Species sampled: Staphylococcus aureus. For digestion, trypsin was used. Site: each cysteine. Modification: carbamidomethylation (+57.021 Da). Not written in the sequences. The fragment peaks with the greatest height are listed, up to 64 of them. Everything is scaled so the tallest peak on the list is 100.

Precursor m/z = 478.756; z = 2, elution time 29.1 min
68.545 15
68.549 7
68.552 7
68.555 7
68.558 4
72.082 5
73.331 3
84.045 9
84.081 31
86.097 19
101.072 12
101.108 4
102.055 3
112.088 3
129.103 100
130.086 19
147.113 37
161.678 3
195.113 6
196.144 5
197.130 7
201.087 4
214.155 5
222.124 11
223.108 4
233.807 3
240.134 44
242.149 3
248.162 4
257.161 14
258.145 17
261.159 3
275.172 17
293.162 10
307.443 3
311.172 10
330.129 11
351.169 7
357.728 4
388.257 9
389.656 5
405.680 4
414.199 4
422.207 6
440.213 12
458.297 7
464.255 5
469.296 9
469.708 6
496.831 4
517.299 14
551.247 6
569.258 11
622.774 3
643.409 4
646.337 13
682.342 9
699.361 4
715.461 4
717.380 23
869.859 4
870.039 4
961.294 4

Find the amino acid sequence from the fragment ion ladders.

The precursor sits at m/z 478.756 with charge 2+, so the neutral mass is 955.497 Da.

The y series goes from the C-terminus, and its starting value is water plus a proton (19.018):
y1 147.113: +128.095 = K
y2 275.172: +128.059 = Q
y3 388.257: +113.085 = L/I
y4 517.299: +129.042 = E
y5 646.337: +129.038 = E
y6 717.380: +71.043 = A
The whole peptide (MH+) lies 239.12 above the last y ion, matching a stretch of undetermined residues

The b series is read from the N-terminus and starts from a proton (1.007):
b(n) 240.134: +239.127 = a stretch of undetermined residues
b(n) 311.172: +71.038 = A
b(n) 440.213: +129.041 = E
b(n) 569.258: +129.045 = E
b(n) 682.342: +113.084 = L/I
Difference between MH+ less water and the last b ion: 256.15 = a gap (could be K + Q, in either order)

Combined: <gap 239.127>AEELQK. These steps give only the mass of each gap. I and L are not distinguished.

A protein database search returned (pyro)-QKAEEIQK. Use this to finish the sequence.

(pyro)-QK accounts for the 239.127 gap (calc. 239.127).
The peptide's calculated mass is 955.497 Da.

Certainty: 99%
Peak identities:
| m/z | ion |
|---|---|
| 84.045 | a1 |
| 84.081 | imm(K-NH3) |
| 86.097 | imm(L/I) |
| 101.072 | imm(Q) |
| 101.108 | imm(K) |
| 102.055 | imm(E) |
| 129.103 | y1-H2O |
| 130.086 | y1-NH3 |
| 147.113 | y1 |
| 201.087 | int(AE) |
| 214.155 | int(IQ-CO) |
| 222.124 | b2-H2O |
| 223.108 | b2-NH3 |
| 240.134 | b2 |
| 242.149 | int(IQ) |
| 257.161 | y2-H2O |
| 258.145 | y2-NH3 |
| 275.172 | y2 |
| 293.162 | b3-H2O |
| 311.172 | b3 |
| 330.129 | int(AEE) |
| 388.257 | y3 |
| 422.207 | b4-H2O |
| 440.213 | b4 |
| 517.299 | y4 |
| 551.247 | b5-H2O |
| 569.258 | b5 |
| 646.337 | y5 |
| 682.342 | b6 |
| 717.380 | y6 |